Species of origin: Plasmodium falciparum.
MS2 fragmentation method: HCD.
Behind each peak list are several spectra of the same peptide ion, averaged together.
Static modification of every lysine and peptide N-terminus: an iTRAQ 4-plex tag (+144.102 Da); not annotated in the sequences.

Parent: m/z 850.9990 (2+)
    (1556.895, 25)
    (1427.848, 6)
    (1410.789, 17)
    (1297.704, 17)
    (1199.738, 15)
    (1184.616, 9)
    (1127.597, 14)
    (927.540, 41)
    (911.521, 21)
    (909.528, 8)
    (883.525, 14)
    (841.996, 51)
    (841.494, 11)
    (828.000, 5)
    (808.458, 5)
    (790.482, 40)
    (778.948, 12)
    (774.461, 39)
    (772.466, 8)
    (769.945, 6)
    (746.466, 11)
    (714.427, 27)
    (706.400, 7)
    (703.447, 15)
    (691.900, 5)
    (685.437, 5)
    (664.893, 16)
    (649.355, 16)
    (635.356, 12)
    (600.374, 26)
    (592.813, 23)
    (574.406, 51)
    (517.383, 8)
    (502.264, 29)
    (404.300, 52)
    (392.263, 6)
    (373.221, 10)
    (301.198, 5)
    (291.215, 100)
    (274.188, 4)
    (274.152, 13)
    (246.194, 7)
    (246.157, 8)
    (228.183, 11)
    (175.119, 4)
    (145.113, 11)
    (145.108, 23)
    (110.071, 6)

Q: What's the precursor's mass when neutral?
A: 1699.983 Da, i.e. (m/z − 1.00728) × 2.

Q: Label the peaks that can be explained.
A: 110.071: immonium H, 145.108: intact tag, 246.157: a1, 274.152: b1, 274.188: y1-17, 291.215: y1, 373.221: b2, 404.300: y2, 502.264: b3, 517.383: y3, 574.406: y4, 592.813: b8(2+), 600.374: y8(2+), 649.355: b9(2+), 664.893: y9(2+), 685.437: y5-18, 703.447: y5, 714.427: y10(2+), 746.466: a4, 772.466: y6-18, 774.461: b4, 790.482: y6, 841.996: parent-18(2+), 883.525: a5, 909.528: y7-18, 911.521: b5, 927.540: y7, 1127.597: b7, 1184.616: b8, 1199.738: y8, 1297.704: b9, 1410.789: b10, 1427.848: y10

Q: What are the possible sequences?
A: EVEKHSEGLLK
Reliability: 99%
Lower-ranked matches: none close

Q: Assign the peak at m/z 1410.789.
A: Assignment for m/z 1410.789: b10, i.e. the first 10 residues (EVEKHSEGLL), charge 1+.

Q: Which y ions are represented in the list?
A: y1, y2, y3, y4, y5, y6, y7, y8, y9 and y10.

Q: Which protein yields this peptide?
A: Endoplasmic reticulum-resident calcium binding protein (ERC, Q8IIR7), residues 132 to 142.